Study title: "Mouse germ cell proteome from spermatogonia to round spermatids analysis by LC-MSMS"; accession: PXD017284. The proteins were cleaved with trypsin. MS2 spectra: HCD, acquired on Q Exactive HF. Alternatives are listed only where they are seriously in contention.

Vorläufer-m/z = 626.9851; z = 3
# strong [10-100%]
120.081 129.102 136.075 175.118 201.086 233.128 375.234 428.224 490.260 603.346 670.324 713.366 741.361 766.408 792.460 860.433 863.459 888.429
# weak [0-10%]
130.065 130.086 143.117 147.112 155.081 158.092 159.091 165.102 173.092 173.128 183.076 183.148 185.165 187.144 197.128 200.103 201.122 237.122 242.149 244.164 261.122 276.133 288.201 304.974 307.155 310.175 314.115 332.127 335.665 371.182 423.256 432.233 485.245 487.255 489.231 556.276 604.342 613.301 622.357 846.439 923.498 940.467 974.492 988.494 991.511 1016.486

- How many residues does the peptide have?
  Its length is 18 residues.

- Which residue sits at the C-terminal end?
  R, arginine.

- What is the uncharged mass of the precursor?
  1877.933 Da, i.e. (m/z − 1.00728) × 3.

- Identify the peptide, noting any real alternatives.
  RVGDGAGGAFQPYLDSLR
Assignment confidence: high

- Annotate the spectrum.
  120.081: b2-NH3^2+, 136.075: Imm-Y, 158.092: y1-NH3, 173.128: int SL-CO, 175.118: y1, 201.122: int SL, 233.128: int PY-CO, 237.122: y4-NH3^2+, 261.122: int PY, 276.133: int FQ, 288.201: y2, 307.155: b7^2+, 335.665: b8^2+, 371.182: b9^2+, 375.234: y3, 428.224: b4, 432.233: y7^2+, 485.245: b5, 487.255: y8-H2O^2+, 489.231: int PYLD, 490.260: y4, 556.276: b6, 603.346: y5, 613.301: b7, 670.324: b8, 713.366: a9, 741.361: b9, 766.408: y6, 846.439: y7-NH3, 860.433: a10, 863.459: y7, 888.429: b10, 974.492: y8-NH3, 988.494: a11, 991.511: y8, 1016.486: b11
Further peaks fit a co-eluting peptide: EAMMGLAQLYK, 2+, precursor 627.81. Ions: 147.112: y1, 201.086: b2, 310.175: y2, 332.127: b3, 423.256: y3, 622.357: y5, 792.460: y7, 923.498: y8